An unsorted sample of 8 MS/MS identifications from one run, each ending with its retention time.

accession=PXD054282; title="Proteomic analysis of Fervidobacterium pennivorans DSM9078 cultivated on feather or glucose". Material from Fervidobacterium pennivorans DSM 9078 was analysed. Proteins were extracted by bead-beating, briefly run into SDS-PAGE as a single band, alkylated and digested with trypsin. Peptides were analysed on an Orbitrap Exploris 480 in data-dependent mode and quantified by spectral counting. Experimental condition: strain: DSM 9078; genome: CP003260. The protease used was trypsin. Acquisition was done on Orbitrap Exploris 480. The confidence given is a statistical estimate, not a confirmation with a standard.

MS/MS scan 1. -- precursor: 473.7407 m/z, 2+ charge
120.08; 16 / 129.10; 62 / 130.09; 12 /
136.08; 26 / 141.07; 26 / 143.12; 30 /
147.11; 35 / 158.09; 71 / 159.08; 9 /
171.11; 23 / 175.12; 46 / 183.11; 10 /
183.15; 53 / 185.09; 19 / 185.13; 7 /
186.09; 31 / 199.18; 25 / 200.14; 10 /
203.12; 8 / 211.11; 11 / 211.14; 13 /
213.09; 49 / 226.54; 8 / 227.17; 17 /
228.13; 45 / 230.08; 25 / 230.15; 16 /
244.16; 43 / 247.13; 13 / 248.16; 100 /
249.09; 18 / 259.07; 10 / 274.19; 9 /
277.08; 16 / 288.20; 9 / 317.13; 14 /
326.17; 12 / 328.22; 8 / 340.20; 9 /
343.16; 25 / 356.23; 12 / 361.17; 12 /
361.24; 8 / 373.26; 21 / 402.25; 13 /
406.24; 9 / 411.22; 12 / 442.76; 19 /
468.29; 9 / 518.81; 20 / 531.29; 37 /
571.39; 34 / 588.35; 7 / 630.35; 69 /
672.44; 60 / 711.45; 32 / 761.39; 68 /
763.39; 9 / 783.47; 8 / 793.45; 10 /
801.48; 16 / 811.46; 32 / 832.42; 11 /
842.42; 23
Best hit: NAMVENLR
Estimated confidence: 99%
Peak labels: [(158.09, "a2+"), (175.12, "y1+"), (186.09, "b2+"), (288.20, "y2+"), (317.13, "b3+"), (343.16, "int(VEN)"), (402.25, "y3+"), (531.29, "y4+"), (630.35, "y5+"), (761.39, "y6+"), (832.42, "y7+")]
RT (min): 30.6

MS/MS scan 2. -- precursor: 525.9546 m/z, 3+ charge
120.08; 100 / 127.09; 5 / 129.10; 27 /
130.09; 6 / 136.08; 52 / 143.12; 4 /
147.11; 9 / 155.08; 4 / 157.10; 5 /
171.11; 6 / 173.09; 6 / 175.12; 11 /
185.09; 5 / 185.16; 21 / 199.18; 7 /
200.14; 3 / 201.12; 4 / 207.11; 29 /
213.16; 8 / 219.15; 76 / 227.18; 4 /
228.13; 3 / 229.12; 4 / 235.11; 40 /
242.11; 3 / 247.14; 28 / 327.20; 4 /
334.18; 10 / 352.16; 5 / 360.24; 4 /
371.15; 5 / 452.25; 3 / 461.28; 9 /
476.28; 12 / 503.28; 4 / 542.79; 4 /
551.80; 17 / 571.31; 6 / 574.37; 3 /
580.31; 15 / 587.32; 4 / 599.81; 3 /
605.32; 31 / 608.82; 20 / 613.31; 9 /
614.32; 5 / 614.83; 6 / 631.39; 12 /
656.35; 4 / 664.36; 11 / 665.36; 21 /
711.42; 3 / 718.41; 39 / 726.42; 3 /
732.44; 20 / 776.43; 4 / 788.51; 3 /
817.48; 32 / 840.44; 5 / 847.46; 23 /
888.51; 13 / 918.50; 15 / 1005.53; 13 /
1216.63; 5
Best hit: FVLGGPSADTGLTGRK
Estimated confidence: 99%
Peak labels: [(120.08, "Imm-F"), (127.09, "int(GP-CO)"), (129.10, "y1-H2O+"), (130.09, "y1-NH3+"), (143.12, "int(LG-CO)"), (147.11, "y1+"), (155.08, "int(GP)"), (157.10, "int(PS-CO)"), (171.11, "int(LG)"), (185.09, "int(PS)"), (185.16, "int(VL-CO)"), (213.16, "int(VL)"), (219.15, "a2+"), (228.13, "int(LGG)"), (242.11, "int(GPS)"), (247.14, "b2+"), (327.20, "int(VLGG)"), (360.24, "y3+"), (371.15, "int(PSAD)"), (461.28, "y4+"), (542.79, "y11-H2O++"), (551.80, "y11++"), (571.31, "y12-H2O++"), (574.37, "y5+"), (580.31, "y12++"), (599.81, "y13-H2O++"), (608.82, "y13++"), (631.39, "y6+"), (656.35, "y14-H2O++"), (665.36, "y14++"), (732.44, "y7+"), (847.46, "y8+"), (918.50, "y9+"), (1005.53, "y10+"), (1216.63, "b13+")]
Probably co-isolated: YAVIETISR (2+, m/z 526.29): y1+ 175.12, b2+ 235.11, b3+ 334.18, y4+ 476.28, y5+ 605.32, y6+ 718.41, y7+ 817.48, y8+ 888.51
RT (min): 49.0

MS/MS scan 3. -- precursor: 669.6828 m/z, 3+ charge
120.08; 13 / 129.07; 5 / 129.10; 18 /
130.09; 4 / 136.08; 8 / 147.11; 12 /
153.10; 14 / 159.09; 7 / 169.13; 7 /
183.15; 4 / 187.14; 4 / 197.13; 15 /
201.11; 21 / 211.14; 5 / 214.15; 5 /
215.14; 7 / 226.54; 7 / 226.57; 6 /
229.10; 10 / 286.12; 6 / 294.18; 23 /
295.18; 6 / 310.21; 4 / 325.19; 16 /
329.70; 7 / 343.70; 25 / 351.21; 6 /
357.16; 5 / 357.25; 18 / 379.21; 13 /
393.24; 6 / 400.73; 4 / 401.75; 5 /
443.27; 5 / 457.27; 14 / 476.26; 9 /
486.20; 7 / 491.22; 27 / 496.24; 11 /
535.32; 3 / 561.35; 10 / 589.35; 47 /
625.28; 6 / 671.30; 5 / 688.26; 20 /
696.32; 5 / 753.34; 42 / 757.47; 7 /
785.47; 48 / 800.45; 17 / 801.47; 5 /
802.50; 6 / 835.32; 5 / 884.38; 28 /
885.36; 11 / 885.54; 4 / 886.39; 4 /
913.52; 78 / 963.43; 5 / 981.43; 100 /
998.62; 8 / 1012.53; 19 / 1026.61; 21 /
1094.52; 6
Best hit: LGAHPIPVQIPMGAESDFK
Estimated confidence: 99%
Peak labels: [(120.08, "Imm-F"), (129.07, "int(GA)"), (129.10, "y1-H2O+"), (130.09, "y1-NH3+"), (147.11, "y1+"), (153.10, "b2-H2O+"), (169.13, "int(PV-CO)"), (183.15, "int(PI-CO)"), (197.13, "int(PV)"), (201.11, "int(PM-CO)"), (211.14, "int(PI)"), (214.15, "a3+"), (229.10, "int(PM)"), (286.12, "int(PMG)"), (294.18, "y2+"), (295.18, "b6++"), (310.21, "int(IPV)"), (325.19, "int(PVQ)"), (343.70, "b7++"), (351.21, "a4+"), (357.16, "int(PMGA)"), (379.21, "b4+"), (393.24, "b8++"), (457.27, "b9++"), (476.26, "b5+"), (486.20, "int(PMGAE)"), (491.22, "y9++"), (496.24, "y4+"), (535.32, "int(PIPVQ)"), (561.35, "a6+"), (589.35, "b6+"), (625.28, "y5+"), (696.32, "y6+"), (753.34, "y7+"), (757.47, "a8+"), (785.47, "b8+"), (884.38, "y8+"), (913.52, "b9+"), (963.43, "y9-H2O+"), (981.43, "y9+"), (998.62, "a10+"), (1026.61, "b10+"), (1094.52, "y10+")]
RT (min): 70.7

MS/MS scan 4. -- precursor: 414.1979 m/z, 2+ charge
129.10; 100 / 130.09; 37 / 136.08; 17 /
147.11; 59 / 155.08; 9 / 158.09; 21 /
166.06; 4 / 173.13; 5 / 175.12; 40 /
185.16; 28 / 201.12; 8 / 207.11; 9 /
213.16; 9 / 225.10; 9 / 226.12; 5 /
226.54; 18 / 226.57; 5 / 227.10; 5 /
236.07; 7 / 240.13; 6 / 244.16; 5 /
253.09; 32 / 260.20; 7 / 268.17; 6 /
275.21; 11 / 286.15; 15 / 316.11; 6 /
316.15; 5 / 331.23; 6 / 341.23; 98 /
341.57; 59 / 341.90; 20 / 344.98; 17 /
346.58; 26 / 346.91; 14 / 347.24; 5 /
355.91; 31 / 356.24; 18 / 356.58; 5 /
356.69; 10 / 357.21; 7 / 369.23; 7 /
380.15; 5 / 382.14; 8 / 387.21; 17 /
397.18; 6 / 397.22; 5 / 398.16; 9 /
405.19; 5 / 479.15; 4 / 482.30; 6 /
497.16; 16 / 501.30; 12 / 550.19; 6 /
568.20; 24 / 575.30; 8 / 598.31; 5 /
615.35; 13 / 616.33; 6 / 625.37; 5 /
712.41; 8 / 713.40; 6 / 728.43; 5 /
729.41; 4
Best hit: DHEDALK
Estimated confidence: 99%
Peak labels: [(129.10, "y1-H2O+"), (130.09, "y1-NH3+"), (147.11, "y1+"), (225.10, "a2+"), (253.09, "b2+"), (260.20, "y2+"), (316.11, "int(EDA)"), (331.23, "y3+"), (382.14, "b3+"), (405.19, "parent-H2O++"), (479.15, "b4-H2O+"), (497.16, "b4+"), (550.19, "b5-H2O+"), (568.20, "b5+"), (575.30, "y5+")]
RT (min): 13.9

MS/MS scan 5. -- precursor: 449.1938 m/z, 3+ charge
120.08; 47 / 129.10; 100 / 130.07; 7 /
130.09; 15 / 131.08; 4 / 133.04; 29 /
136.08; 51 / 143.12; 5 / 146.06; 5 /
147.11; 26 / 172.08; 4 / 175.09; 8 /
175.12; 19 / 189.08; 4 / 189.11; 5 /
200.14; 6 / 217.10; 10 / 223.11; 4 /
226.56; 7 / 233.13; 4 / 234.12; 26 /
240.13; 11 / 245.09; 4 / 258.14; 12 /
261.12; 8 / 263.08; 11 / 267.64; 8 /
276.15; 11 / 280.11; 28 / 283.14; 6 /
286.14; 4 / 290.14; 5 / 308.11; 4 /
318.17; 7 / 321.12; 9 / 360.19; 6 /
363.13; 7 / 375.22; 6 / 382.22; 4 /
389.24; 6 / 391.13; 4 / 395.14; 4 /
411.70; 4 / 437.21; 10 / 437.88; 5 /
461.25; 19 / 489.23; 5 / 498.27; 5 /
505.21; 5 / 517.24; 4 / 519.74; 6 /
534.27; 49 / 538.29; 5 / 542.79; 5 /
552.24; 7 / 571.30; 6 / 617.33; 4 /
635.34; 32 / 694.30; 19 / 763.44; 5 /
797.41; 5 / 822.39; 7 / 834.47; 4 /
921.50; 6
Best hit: C[+57.0215]FSEKC[+57.0215]PFDR
Estimated confidence: 99%
Peak labels: [(120.08, "Imm-F"), (133.04, "a1+"), (175.12, "y1+"), (267.64, "y4++"), (280.11, "a2+"), (290.14, "y2+"), (308.11, "b2+"), (395.14, "b3+"), (411.70, "y6++"), (437.21, "y3+"), (505.21, "int(SEKC[+57.0215])"), (517.24, "y4-NH3+"), (519.74, "y8++"), (534.27, "y4+"), (694.30, "y5+"), (822.39, "y6+")]
Probably co-isolated: NFYSAKPYVEK (3+, m/z 449.23): y1+ 147.11, y2+ 276.15, y3+ 375.22, y4+ 538.29, y5+ 635.34, y6+ 763.44, y7+ 834.47, y8+ 921.50
RT (min): 32.1

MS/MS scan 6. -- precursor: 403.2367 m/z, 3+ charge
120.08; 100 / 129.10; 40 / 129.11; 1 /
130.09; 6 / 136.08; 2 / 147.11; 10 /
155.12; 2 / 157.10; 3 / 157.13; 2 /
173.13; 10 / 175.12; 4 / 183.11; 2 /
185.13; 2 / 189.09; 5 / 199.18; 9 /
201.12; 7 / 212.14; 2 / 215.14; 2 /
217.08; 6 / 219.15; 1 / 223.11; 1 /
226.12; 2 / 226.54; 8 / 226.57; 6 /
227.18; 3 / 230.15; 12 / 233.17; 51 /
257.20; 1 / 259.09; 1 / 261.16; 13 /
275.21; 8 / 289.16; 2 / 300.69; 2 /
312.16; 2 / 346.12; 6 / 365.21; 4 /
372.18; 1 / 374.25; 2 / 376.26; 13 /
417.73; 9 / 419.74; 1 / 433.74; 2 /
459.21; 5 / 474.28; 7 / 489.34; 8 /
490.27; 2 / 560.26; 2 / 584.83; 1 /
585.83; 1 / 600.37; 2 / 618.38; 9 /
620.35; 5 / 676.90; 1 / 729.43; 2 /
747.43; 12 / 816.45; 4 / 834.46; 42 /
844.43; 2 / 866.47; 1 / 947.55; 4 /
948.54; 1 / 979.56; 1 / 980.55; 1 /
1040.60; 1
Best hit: FILSEEITKK
Estimated confidence: 99%
Peak labels: [(120.08, "Imm-F"), (129.10, "y1-H2O+"), (130.09, "y1-NH3+"), (147.11, "y1+"), (173.13, "int(LS-CO)"), (183.11, "int(LS-H2O)"), (189.09, "int(SE-CO)"), (199.18, "int(IL-CO)"), (201.12, "int(LS)"), (212.14, "int(TK-H2O)"), (215.14, "int(IT)"), (217.08, "int(SE)"), (227.18, "int(IL)"), (230.15, "int(TK)"), (233.17, "a2+"), (257.20, "y2-H2O+"), (259.09, "int(EE)"), (261.16, "b2+"), (275.21, "y2+"), (300.69, "y5-H2O++"), (346.12, "int(SEE)"), (365.21, "y6-H2O++"), (372.18, "int(EEI)"), (374.25, "b3+"), (376.26, "y3+"), (417.73, "y7++"), (459.21, "int(LSEE)"), (474.28, "y8++"), (489.34, "y4+"), (600.37, "y5-H2O+"), (618.38, "y5+"), (747.43, "y6+"), (816.45, "y7-H2O+"), (834.46, "y7+"), (947.55, "y8+")]
RT (min): 47.6

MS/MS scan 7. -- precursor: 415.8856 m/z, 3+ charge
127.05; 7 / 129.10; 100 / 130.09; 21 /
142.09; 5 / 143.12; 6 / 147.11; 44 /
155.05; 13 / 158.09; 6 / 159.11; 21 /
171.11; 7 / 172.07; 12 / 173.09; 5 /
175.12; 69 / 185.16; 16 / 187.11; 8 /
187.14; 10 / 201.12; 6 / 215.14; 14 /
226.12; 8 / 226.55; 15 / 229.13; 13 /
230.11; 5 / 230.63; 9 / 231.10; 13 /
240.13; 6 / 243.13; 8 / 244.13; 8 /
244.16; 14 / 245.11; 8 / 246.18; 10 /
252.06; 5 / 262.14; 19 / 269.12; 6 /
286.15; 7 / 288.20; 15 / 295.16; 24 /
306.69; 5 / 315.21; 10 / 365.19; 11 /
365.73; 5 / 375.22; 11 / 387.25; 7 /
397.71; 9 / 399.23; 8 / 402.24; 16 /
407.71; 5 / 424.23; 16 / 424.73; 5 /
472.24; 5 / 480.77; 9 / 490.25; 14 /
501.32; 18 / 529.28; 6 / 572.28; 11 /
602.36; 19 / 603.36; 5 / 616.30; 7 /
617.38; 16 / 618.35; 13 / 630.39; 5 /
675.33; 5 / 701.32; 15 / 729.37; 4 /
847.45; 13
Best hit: NGNLTQKDIDK
Estimated confidence: 99%
Peak labels: [(129.10, "y1-H2O+"), (130.09, "y1-NH3+"), (147.11, "y1+"), (155.05, "b2-NH3+"), (172.07, "b2+"), (244.13, "y2-H2O+"), (245.11, "y2-NH3+"), (262.14, "y2+"), (365.19, "y6-NH3++"), (375.22, "y3+"), (424.23, "y7++"), (472.24, "y4-H2O+"), (480.77, "y8++"), (490.25, "y4+"), (529.28, "y9-NH3++"), (729.37, "y6-NH3+"), (847.45, "y7+")]
RT (min): 16.6

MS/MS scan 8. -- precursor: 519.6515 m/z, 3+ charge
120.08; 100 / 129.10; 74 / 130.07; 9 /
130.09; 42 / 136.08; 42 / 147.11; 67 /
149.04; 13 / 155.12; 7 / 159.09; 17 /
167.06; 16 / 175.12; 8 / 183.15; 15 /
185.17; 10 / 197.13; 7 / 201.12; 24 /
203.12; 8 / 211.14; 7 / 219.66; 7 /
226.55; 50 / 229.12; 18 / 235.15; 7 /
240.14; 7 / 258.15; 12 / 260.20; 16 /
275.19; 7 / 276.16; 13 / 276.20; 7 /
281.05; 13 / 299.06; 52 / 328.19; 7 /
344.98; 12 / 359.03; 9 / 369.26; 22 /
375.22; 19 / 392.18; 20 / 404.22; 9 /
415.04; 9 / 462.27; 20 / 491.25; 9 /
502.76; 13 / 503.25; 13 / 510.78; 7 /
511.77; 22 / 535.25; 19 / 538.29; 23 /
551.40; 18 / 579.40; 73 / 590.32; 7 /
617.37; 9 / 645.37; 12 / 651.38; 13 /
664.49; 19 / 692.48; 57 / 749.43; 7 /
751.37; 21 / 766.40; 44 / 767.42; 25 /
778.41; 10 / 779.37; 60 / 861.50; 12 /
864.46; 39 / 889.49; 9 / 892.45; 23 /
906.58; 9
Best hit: LRVPLLVDIYVEK
Estimated confidence: 99%
Peak labels: [(129.10, "y1-H2O+"), (130.09, "y1-NH3+"), (136.08, "Imm-Y"), (147.11, "y1+"), (258.15, "y2-H2O+"), (276.16, "y2+"), (328.19, "int(LVD)"), (369.26, "b3+"), (375.22, "y3+"), (392.18, "int(DIY)"), (491.25, "int(VDIY)"), (538.29, "y4+"), (551.40, "a5+"), (579.40, "b5+"), (651.38, "y5+"), (664.49, "a6+"), (692.48, "b6+"), (766.40, "y6+"), (906.58, "b8+")]
RT (min): 85.0